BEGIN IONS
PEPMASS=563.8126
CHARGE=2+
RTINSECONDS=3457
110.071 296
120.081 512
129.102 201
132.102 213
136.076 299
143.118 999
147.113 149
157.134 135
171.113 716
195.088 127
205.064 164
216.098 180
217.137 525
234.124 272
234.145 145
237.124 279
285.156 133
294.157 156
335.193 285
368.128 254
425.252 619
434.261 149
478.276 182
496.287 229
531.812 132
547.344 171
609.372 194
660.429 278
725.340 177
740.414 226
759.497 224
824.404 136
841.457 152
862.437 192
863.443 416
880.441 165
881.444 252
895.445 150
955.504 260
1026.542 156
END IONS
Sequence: M[Oxidation]GYVLLVTSK - 99%
PTMs: oxidation on M1
Elemental formula: C51H87N11O15S
Theoretical neutral mass: 1125.6104 Da
Error: +0.2 ppm
Matched intensity: 23%
Taxon: Dehalobacter restrictus
Observed mass: 1125.611 Da
Marked peaks:
136.08: immonium Y
335.19: y3
660.43: y6
368.13: b3
759.50: y7
129.10: y1-H2O
547.34: y5
205.06: b2
434.26: y4
147.11: y1
234.15: y2
531.81: precursor-CH4SO 2+

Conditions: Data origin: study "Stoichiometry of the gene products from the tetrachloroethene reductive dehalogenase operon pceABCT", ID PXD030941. Species: Dehalobacter restrictus. The protein sample was treated with trypsin for digestion. Precursors were fragmented using HCD; instrument: Orbitrap Exploris 480.